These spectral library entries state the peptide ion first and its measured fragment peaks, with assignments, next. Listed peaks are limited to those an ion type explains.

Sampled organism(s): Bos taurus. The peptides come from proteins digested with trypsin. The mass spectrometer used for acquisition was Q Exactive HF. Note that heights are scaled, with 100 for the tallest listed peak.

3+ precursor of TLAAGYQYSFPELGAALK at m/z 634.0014
<pre>
136.076 = 68 "imm Y",
147.113 = 27 "y1",
187.144 = 70 "a2",
199.109 = 15 "int PE-CO",
215.139 = 33 "b2",
227.103 = 17 "int PE",
286.178 = 11 "b3",
292.130 = 20 "int YQ",
399.741 = 55 "y8(2+)",
539.287 = 13 "int PELGAA",
572.378 = 30 "y6",
577.302 = 9 "b6",
687.353 = 8 "b7-H2O",
701.425 = 14 "y7",
705.357 = 17 "b7",
798.473 = 100 "y8",
945.538 = 21 "y9"
</pre>
Estimated confidence: 0.99

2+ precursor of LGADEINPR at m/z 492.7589
<pre>
70.066 = 20 "imm P",
84.045 = 8 "imm E-H2O",
86.097 = 100 "imm L/I",
102.055 = 5 "imm E",
171.113 = 30 "b2",
175.118 = 9 "y1",
272.172 = 14 "y2",
386.215 = 16 "y3",
483.752 = 7 "p-H2O(2+)",
499.297 = 16 "y4",
628.340 = 10 "y5",
743.365 = 16 "y6",
814.397 = 9 "y7",
871.426 = 20 "y8"
</pre>
Estimated confidence: 0.99

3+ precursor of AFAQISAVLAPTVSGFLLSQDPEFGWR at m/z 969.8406
<pre>
201.124 = 10 "int IS",
219.114 = 12 "b2",
290.150 = 6 "b3",
418.217 = 21 "y3",
531.291 = 11 "b5",
565.290 = 12 "y4",
589.297 = 8 "int PTVSGF",
689.366 = 8 "b7",
791.380 = 100 "y6",
901.511 = 11 "b9",
906.417 = 27 "y7",
972.544 = 24 "b10",
1034.469 = 17 "y8",
1121.502 = 54 "y9",
1145.593 = 10 "y21(2+)",
1234.576 = 31 "y10",
1935.955 = 9 "y17"
</pre>
Estimated confidence: 0.99

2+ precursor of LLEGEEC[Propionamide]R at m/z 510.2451
<pre>
84.045 = 8 "imm E-H2O",
86.097 = 100 "imm L/I",
102.055 = 7 "imm E",
112.086 = 4 "imm R-NH3",
175.119 = 11 "y1",
199.181 = 58 "a2",
227.176 = 22 "b2",
243.133 = 6 "int LE",
349.167 = 5 "y2",
478.208 = 6 "y3",
664.272 = 30 "y5",
793.315 = 42 "y6"
</pre>
Estimated confidence: 0.99